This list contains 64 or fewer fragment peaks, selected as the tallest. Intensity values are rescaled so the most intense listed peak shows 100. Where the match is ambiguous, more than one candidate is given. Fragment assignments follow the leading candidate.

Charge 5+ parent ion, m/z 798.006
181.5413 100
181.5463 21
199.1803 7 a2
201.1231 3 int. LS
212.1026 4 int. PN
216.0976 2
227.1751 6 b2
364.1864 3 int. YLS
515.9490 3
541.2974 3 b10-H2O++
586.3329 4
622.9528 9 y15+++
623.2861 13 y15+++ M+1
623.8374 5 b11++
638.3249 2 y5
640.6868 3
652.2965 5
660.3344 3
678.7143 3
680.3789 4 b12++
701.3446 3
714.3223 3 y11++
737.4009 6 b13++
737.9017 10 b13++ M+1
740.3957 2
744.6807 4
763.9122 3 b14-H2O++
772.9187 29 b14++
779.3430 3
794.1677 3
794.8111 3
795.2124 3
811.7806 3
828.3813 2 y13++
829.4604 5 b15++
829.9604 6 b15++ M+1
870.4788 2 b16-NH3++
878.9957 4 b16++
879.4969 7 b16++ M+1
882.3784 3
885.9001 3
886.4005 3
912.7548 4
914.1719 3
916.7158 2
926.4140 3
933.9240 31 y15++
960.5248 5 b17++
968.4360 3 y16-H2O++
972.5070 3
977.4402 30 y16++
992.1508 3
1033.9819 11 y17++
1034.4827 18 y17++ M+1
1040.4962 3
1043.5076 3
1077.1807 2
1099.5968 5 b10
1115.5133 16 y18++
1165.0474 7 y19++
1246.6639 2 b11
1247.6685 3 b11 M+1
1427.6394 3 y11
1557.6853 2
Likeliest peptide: LLSNEKIETAFLNALVYLSPNVEC(+57.02)DLTYHNVYSR (confidence 0.90)
Modifications: carbamidomethylation on C24; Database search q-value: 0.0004; Protein match: Ubiquitin-protein ligase E3A (UBE3A, Q05086); Observed mass: 3984.994 Da; Residues whose order the peaks leave open: S3-A10, P20-N21, V22-E23, C24-H29, N30-R34

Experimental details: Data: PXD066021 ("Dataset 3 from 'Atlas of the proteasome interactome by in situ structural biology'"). organism=Homo sapiens. Proteins were digested with trypsin. Measured on Orbitrap Eclipse.